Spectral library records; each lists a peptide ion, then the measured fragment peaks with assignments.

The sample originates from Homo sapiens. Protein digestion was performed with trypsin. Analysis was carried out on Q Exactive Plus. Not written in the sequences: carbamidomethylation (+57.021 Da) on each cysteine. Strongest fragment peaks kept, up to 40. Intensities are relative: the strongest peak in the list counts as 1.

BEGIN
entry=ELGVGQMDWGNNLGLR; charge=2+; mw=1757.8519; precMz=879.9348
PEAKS
120.080: 0.02
129.102: 0.19 [internal-GV-CO]
136.062: 0.11
152.057: 0.23
157.097: 0.08 [internal-GV]
175.119: 0.14 [y1]
186.087: 0.10 [internal-GQ]
197.128: 0.03
215.138: 0.20 [a2]
225.122: 0.24 [b2-H2O]
231.112: 0.03
243.133: 0.04 [b2]
254.150: 0.10
272.171: 0.35
282.144: 0.03 [b3-H2O]
285.155: 0.02 [internal-VGQ]
288.202: 0.03 [y2]
300.154: 0.16 [b3]
312.049: 0.03
330.060: 0.02
340.687: 0.02
345.223: 0.16 [y3]
353.218: 0.20
371.230: 0.04
381.212: 0.08 [b4-H2O]
438.233: 0.05 [b5-H2O]
458.309: 0.04 [y4]
586.298: 0.15
684.271: 0.24
686.393: 0.07 [y6]
743.414: 0.47 [y7]
752.399: 0.17
764.405: 0.22
782.415: 1.00
862.378: 0.16
929.495: 0.70 [y8]
1044.517: 0.44 [y9]
1175.561: 0.44 [y10]
1303.627: 0.07 [y11]
1360.641: 0.65 [y12]
END
Confidence: near certain

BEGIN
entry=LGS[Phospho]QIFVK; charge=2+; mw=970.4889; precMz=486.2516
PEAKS
120.081: 0.05 [immonium F]
130.086: 0.13 [y1-NH3]
136.061: 0.02
137.875: 0.02
143.117: 0.03 [a2]
143.281: 0.02
147.112: 0.25 [y1]
151.571: 0.02
162.498: 0.02
171.112: 0.10 [b2]
240.135: 0.03 [b3-H3PO4]
246.180: 0.16 [y2]
247.143: 0.02 [internal-FV]
255.108: 0.04
282.150: 0.02
300.603: 0.02
311.171: 0.05
329.183: 0.15
338.109: 0.03 [b3]
340.197: 0.03
352.148: 0.02
368.192: 0.16 [b4-H3PO4]
380.720: 0.14 [y7-H3PO4^2+]
393.247: 0.18 [y3]
414.748: 0.02
423.837: 0.03
458.239: 0.04
481.274: 0.03 [b5-H3PO4]
506.333: 0.11 [y4]
515.259: 0.13
614.330: 0.13
703.410: 0.15 [y6-H3PO4]
760.435: 1.00 [y7-H3PO4]
END
Confidence: near certain